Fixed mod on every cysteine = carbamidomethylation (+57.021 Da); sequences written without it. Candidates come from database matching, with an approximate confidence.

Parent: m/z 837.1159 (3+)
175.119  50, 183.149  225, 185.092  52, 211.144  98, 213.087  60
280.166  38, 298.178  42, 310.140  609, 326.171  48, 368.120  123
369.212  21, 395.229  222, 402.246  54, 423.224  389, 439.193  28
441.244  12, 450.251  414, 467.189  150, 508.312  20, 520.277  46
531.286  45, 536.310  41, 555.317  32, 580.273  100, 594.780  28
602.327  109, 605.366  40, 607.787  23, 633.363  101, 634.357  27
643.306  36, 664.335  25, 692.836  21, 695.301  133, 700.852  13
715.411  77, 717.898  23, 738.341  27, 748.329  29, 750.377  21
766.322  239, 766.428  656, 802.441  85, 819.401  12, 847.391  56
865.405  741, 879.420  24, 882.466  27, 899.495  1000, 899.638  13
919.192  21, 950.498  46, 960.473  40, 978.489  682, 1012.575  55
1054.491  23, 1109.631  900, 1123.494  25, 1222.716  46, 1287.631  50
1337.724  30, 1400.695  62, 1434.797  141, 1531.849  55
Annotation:
y1 175.119
y3 402.246
y4 531.286
y5 602.327
y6 715.411
y7 802.441
y8 899.495
y8^2+ 450.251
y9 1012.575
y10 1109.631
y10^2+ 555.317
y11 1222.716
y13 1434.797
y13^2+ 717.898
y14 1531.849
y14^2+ 766.428
b3 368.120
b4 467.189
b5 580.273
b6 695.301
b8 865.405
b9 978.489
b12 1287.631
b13 1400.695
b13^2+ 700.852
y8-NH3 882.466
y8-H2O^2+ 441.244
b7-H2O 748.329
b8-H2O 847.391
b9-H2O 960.473
a4 439.193
a9 950.498
int LP-CO 183.149
int PS 185.092
int LP 211.144
int PD 213.087
int IPS-H2O 280.166
int IPS 298.178
int PPD 310.140
int PDI 326.171
int PSIA 369.212
int PIPS 395.229
int LPPD 423.224
int PIPSI 508.312
int PPDIP 520.277
int PDIPI 536.310
int PPDIPI 633.363
Peptide call: DDHVLDAVLPPDIPIPSIAEVQR 99%
Modified residues: none | Mass error: +1.4 ppm | Cleavages seen: 17 of 22 | From protein: AMP nucleosidase (amn, P0AE13) | Location: 327-349 | Measured neutral mass: 2508.326 Da | Residues whose order the peaks leave open: D1-H3, A7-V8, P11-D12, V21-Q22

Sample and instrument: Species listed for the study: Escherichia coli and Bacillus subtilis subsp. subtilis 6051-HGW. Conditions of this sample: strain: K12; material: cells; medium: M9 minimal medium with glucose; treatment: glucose-2-13C labeling; dose: 0% 13C2 glucose (natural abundance). The peptides come from proteins digested with trypsin. Fragmentation: HCD; instrument: Q Exactive Plus.